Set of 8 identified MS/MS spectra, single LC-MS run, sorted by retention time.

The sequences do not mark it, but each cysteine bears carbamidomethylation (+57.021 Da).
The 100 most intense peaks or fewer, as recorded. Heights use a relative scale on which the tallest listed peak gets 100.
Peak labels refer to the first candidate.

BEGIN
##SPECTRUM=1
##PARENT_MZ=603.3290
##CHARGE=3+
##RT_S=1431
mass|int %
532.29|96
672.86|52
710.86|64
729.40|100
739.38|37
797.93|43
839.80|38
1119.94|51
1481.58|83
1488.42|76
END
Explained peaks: 729.40 y13++ | 532.29 y14+++ | 710.86 b13++ | 672.86 y12++ | 797.93 y14++
Peptide call: GGVHIVKRDEAEEIAGK - good, 90%
Precursor mass error: +3.5 ppm
Explained intensity: 56%

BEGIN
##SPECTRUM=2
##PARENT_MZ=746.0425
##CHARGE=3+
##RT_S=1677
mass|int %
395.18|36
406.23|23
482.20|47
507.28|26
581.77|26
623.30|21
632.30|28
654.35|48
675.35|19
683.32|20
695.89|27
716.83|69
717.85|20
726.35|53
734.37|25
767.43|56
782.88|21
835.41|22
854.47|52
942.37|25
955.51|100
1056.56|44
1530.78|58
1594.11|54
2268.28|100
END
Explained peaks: 955.51 y9 | 767.43 y7 | 726.35 b14-H2O++ | 854.47 y8 | 654.35 y6 | 482.20 b4 | 1056.56 y10 | 395.18 b3 | 632.30 b12-H2O++ | 507.28 y5 | 581.77 b11-H2O++ | 406.23 y4 | 782.88 b15-H2O++ | 683.32 b13-NH3++
Peptide call: [Acetyl]-SHQSPKPSTSTTTSIFTSATK - good, 90%
Precursor mass error: +1.7 ppm
Explained intensity: 57%

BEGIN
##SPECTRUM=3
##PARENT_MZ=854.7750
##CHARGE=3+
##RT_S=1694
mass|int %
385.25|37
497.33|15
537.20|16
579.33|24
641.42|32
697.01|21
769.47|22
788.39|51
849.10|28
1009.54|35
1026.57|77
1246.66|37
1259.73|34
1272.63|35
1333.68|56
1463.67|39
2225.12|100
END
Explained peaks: 1026.57 y10 | 1333.68 y13 | 788.39 b15-H2O++ | 385.25 y3 | 1246.66 y12 | 1009.54 b9 | 641.42 y6 | 849.10 precursor-NH3+++ | 579.33 b5 | 769.47 y7
Peptide call: KAHELSTIEGYSGYGAEQGAKPLR - good, 90%
Precursor mass error: +6.1 ppm
Explained intensity: 61%
Source protein: LL-diaminopimelate aminotransferase, chloroplastic (DAP, Q93ZN9)

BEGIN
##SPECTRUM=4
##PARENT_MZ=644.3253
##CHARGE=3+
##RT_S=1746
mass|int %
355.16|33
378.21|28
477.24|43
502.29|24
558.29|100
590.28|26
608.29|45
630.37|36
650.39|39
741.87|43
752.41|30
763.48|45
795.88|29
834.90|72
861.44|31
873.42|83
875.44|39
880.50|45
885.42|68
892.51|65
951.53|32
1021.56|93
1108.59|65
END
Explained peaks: 1021.56 y8 | 873.42 y15++ | 1108.59 y9 | 892.51 y7 | 763.48 y6 | 608.29 b6 | 477.24 b5 | 650.39 y5 | 590.28 b6-H2O
Peptide call: GKGYAMNTSEELEFVKK - firm, 99%
Precursor mass error: +1.8 ppm
Explained intensity: 45%

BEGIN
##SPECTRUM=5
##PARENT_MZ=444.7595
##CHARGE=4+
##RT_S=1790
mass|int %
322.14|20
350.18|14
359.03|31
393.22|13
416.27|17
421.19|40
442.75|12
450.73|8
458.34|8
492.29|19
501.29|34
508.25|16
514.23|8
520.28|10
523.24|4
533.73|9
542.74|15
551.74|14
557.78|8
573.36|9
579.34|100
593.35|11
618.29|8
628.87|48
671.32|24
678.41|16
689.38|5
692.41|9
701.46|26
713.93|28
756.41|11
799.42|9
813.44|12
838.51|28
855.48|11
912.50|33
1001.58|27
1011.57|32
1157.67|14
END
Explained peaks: 579.34 y10++ | 628.87 y11++ | 501.29 y8++ | 713.93 y13++ | 838.51 y7 | 1001.58 y8 | 701.46 y6 | 322.14 SYA internal | 492.29 y8-H2O++ | 678.41 y12++ | 1157.67 y10 | 520.28 b5 | 573.36 y5 | 458.34 y4
Peptide call: VSYAVVGVYHKDLVVK - firm, 99%
Precursor mass error: +6.0 ppm
Explained intensity: 51%

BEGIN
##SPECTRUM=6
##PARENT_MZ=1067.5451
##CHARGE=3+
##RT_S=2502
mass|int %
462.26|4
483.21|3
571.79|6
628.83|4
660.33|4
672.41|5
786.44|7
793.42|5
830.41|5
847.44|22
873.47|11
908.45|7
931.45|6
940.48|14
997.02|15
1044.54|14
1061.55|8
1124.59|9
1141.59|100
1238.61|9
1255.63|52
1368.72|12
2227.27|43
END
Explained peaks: 1141.59 y12 | 1255.63 y13 | 1044.54 y11 | 1368.72 y14 | 873.47 y9 | 1238.61 y13-NH3 | 1061.55 precursor-H2O+++ | 786.44 y8 | 931.45 b9-H2O | 672.41 y6 | 830.41 b8-H2O | 462.26 y4
Peptide call: DIFSQTGVTIGGGIQTDAAINPGNSGGPLLDSK - good, 90%
Precursor mass error: +4.3 ppm
Explained intensity: 64%

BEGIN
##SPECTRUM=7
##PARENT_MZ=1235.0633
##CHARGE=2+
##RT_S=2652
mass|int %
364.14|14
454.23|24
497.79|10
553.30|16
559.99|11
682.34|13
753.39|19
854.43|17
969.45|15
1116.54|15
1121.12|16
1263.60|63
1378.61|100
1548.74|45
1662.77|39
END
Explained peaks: 1378.61 y12 | 1263.60 y11 | 1548.74 y14 | 1662.77 y15 | 454.23 y4 | 753.39 y7 | 854.43 y8 | 553.30 y5 | 1116.54 y10 | 969.45 y9 | 682.34 y6
Peptide call: GAFDTSLDNGIDFFDTAEVYGSK - firm, 99%
Precursor mass error: +4.1 ppm
Explained intensity: 88%

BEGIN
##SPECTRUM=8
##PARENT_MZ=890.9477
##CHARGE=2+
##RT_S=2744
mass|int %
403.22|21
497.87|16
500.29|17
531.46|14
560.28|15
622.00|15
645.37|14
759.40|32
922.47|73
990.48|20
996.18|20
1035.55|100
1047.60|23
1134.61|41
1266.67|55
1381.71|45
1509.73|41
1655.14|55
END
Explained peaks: 1035.55 y8 | 922.47 y7 | 1134.61 y9 | 1509.73 y12 | 759.40 y6 | 403.22 y3
Peptide call: SALEDMVLYNLERID - good, 90%
Precursor mass error: +5.4 ppm
Explained intensity: 50%

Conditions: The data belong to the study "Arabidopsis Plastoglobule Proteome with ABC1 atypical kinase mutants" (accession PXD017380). Species of origin: Arabidopsis thaliana. Recorded for this sample: strain: Col-0; time: 2.5 weeks growth; medium: soil, 16 hour photoperiod. Peptides were produced with trypsin as the protease. What were the spectra measured on? Q Exactive.